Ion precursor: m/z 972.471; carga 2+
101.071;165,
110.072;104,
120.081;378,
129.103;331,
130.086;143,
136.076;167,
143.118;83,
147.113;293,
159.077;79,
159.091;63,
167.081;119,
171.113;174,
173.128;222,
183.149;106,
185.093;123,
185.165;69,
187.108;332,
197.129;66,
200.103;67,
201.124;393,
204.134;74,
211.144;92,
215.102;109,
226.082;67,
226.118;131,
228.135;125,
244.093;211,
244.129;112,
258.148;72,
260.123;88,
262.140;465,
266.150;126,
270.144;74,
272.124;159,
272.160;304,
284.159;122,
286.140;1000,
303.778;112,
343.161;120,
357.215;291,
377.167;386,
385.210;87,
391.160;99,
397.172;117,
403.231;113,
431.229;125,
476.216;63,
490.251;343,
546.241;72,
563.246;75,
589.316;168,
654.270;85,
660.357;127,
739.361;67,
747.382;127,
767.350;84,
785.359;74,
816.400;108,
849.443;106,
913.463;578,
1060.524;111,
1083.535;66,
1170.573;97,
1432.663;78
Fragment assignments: y1 +K = 147.113; y2 +D = 262.140; y3 +D = 377.167; y4 +I = 490.251; y5 +V = 589.316; y6 +A = 660.357; y7 +S = 747.382; b2 +IG = 171.113; b3 +D = 286.140; b4 +V = 385.210; y1-H2O = 129.103; y1-NH3 = 130.086; y2-H2O = 244.129; a2 = 143.118; a3 = 258.148; a4 = 357.215; internal TSA = 260.123; internal GDV = 272.124; internal DVQ = 343.161; internal QDF = 391.160; immonium Q = 101.071; immonium F = 120.081
Possible sequences: {"IGDVQDFSSFTSAVIDDK": 0.90}
Modifications: none; Calculated mass: 1942.9160 Da; Matched intensity: 49%; Protein match: Multifunctional fusion protein (P5CDh1, Q8T3P0); Organism: Drosophila melanogaster; Precursor neutral mass: 1942.927 Da; Order not shown by the fragments: I1-G2, Q5-T11

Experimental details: Species sampled: Drosophila melanogaster. Sample details: extract: affinity pull-down. Digest: trypsin. Run on Q Exactive, fragmented with HCD.